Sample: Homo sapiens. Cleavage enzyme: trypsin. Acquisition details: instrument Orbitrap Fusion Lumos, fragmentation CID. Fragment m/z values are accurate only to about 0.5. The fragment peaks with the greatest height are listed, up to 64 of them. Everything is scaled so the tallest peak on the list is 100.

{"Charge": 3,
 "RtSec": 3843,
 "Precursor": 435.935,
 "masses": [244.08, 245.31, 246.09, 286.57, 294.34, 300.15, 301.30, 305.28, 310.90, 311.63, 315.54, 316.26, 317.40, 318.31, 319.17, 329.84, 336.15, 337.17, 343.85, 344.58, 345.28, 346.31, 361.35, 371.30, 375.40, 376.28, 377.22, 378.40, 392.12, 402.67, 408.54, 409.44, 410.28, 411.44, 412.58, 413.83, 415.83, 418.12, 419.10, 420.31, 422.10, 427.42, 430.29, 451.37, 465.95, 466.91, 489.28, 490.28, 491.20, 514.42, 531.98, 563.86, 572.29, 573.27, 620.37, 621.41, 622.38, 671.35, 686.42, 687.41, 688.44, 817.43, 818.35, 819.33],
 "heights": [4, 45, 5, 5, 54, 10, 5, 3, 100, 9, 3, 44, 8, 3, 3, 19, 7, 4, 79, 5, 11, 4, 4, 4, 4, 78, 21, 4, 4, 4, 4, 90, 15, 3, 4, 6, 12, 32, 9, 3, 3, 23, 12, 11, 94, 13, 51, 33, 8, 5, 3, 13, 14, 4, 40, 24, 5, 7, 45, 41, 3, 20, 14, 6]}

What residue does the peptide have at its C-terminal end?
Lysine, symbol K.

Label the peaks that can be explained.
mz,ion
376.28,y_1 +K[TMT6plex]
489.28,y_2 +I
620.37,y_3 +M
310.90,y_3++
294.34,b_5++
686.42,b_6 +V
343.85,b_6++
817.43,b_7 +M
409.44,b_7++
465.95,b_8++ +I
245.31,y_2++ or b_4++
430.29,precursor-H2O+++
377.22,y_1 13C

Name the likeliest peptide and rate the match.
RIGYPVMIK[TMT6plex]
Confidence in the match: 0.98

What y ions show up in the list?
y1, y2 and y3.